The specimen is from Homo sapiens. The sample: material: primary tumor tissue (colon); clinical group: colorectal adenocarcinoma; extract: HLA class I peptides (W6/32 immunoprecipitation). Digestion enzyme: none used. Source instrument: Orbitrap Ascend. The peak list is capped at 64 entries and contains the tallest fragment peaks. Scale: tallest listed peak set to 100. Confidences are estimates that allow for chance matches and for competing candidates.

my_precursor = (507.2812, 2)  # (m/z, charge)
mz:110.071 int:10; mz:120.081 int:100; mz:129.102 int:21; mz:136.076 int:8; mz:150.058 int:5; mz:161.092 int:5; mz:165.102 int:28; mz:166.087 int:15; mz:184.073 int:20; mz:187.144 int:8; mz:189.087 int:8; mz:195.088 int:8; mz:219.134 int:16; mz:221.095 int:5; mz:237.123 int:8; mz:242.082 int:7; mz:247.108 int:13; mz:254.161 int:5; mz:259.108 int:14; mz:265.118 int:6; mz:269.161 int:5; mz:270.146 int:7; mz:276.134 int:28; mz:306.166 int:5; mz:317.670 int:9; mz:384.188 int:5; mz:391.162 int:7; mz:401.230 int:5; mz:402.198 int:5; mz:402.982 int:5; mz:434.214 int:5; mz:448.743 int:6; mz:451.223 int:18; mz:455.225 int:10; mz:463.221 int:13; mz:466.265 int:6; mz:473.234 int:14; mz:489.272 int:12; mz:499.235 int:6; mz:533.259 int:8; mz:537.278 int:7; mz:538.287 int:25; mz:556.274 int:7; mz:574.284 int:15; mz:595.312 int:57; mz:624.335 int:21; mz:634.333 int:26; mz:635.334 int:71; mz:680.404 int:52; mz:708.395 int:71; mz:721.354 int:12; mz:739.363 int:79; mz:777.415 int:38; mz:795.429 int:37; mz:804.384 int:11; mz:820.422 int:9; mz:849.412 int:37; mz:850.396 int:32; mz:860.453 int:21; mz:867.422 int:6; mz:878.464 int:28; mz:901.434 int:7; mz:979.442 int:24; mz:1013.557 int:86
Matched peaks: 219.134 -> y2 +TV; 306.166 -> y3 +S; 254.161 -> b2 +RP; 401.230 -> b3 +F; 538.287 -> b4 +H; 595.312 -> b5 +G; 708.395 -> b6 +I; 795.429 -> b7 +S; 448.743 -> b8^2+ +T; 777.415 -> b7-H2O; 878.464 -> b8-H2O; 680.404 -> a6; 1013.557 -> p; 110.071 -> imm. H; 120.081 -> imm. F
Assignment: RPFHGISTV
Certainty: 0.99
Other possibilities: n/a
Modified residues: none; Formula: C46H72N14O12; Explained intensity: 43%; Cleavages seen: 7 of 8; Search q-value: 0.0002; Source protein: DENN domain-containing protein 4C (DENND4C, Q5VZ89); Organism: Homo sapiens; Measured neutral mass: 1012.548 Da; Stretches of unproven order: R1-P2
Likely interfering peptide: FQDGTKATF (2+, m/z 507.75): 166.087 -> y1; 276.134 -> b2; 391.162 -> b3; 466.265 -> y4; 624.335 -> y6; 739.363 -> y7; 849.412 -> b8; 867.422 -> y8